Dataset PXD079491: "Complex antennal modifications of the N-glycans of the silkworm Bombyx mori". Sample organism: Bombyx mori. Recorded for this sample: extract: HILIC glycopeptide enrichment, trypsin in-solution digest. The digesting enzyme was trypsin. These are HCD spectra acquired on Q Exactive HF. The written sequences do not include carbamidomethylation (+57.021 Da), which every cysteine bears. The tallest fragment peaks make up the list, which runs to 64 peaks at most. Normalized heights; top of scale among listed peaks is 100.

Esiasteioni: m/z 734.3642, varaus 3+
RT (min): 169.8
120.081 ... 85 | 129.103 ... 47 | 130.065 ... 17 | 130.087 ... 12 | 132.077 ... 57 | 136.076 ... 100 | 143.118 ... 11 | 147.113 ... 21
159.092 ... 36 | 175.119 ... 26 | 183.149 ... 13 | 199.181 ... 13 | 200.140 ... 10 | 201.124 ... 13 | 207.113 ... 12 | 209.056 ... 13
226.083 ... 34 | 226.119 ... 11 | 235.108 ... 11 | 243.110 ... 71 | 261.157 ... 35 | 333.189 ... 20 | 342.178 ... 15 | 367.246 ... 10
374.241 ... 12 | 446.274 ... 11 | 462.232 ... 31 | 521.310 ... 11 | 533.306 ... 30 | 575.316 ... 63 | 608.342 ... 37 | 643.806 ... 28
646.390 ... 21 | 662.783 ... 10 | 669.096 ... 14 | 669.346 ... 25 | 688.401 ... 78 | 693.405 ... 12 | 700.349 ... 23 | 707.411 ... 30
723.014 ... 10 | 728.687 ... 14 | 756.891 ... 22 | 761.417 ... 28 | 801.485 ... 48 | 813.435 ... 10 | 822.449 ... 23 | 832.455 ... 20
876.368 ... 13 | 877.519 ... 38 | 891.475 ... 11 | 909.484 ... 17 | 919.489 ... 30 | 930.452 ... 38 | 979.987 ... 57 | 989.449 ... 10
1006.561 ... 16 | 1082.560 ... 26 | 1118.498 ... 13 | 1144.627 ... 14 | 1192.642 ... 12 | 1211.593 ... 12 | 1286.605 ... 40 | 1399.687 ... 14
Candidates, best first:
1) NQVDASHQEWEGLVSFINK: 99%
PTMs: none
Molecular formula: C97H145N27O32
Monoisotopic mass: 2200.0549 Da
Peak assignments: y1 +K = 147.113 | y2 +N = 261.157 | y3 +I = 374.241 | y4 +F = 521.310 | y5 +S = 608.342 | y6 +V = 707.411 | y8 +GL = 877.519 | y9 +E = 1006.561 | y10 +W = 1192.642 | y16^2 = 930.452 | y17^2 +V = 979.987 | b2 +NQ = 243.110 | b3 +V = 342.178 | b11^2 = 662.783 | y1-18 = 129.103 | y1-17 = 130.087 | b2-17 = 226.083 | p-17^3 = 728.687 | immonium F = 120.081 | immonium W = 159.092
Another precursor seems to contribute: RPLPASAESFDDLLIIESAR (3+, m/z 734.07): y1 = 175.119 | y3 = 333.189 | b3 = 367.246 | y4 = 462.232 | y5 = 575.316 | y6 = 688.401 | b7 = 693.405 | y7 = 801.485 | b8 = 822.449 | b9 = 909.484 | y10 = 1144.627 | b12 = 1286.605 | b13 = 1399.687